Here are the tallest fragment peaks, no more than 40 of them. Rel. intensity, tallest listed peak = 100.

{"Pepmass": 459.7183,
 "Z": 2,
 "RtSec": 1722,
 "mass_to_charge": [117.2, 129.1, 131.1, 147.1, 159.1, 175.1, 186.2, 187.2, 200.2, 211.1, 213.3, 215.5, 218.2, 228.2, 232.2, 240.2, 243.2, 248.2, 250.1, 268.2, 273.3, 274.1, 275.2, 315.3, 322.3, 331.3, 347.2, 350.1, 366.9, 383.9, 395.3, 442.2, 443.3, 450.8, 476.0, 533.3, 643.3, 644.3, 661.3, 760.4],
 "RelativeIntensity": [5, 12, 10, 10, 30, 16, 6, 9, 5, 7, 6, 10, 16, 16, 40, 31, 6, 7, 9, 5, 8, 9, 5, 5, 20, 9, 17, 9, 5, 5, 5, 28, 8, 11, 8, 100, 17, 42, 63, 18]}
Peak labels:
- y1 +R, 175.1
- y2 +G, 232.2
- y3 +D, 347.2
- y5 +GE, 533.3
- y6 +Q, 661.3
- y6 2+, 331.3
- y7 +V, 760.4
- b2 +AS, 159.1
- y6-H2O, 643.3
- y6-NH3, 644.3
- y6-H2O 2+, 322.3
- b3-H2O, 240.2
- a2, 131.1
- parent-H2O 2+, 450.8
What it could be: {"ASVQGEDGR": "very strong"}
Formula: C35H59N13O16 | Precursor error: +1.9 ppm | Matched intensity: 66% | Backbone bonds with an ion: 6 of 8 | Precursor neutral mass: 917.422 Da | Residues whose order the peaks leave open: A1-S2, G5-E6

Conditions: Biological source: Salmonella phage SPN3US. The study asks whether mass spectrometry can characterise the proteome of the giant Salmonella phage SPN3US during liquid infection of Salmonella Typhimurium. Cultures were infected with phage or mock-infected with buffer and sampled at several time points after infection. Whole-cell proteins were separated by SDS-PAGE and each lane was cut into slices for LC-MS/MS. Conditions of this sample: material: cells; medium: M9CA medium with glucose. Cleavage enzyme: trypsin. Source instrument: Orbitrap Fusion Lumos. Fragment m/z values are accurate only to about 0.5.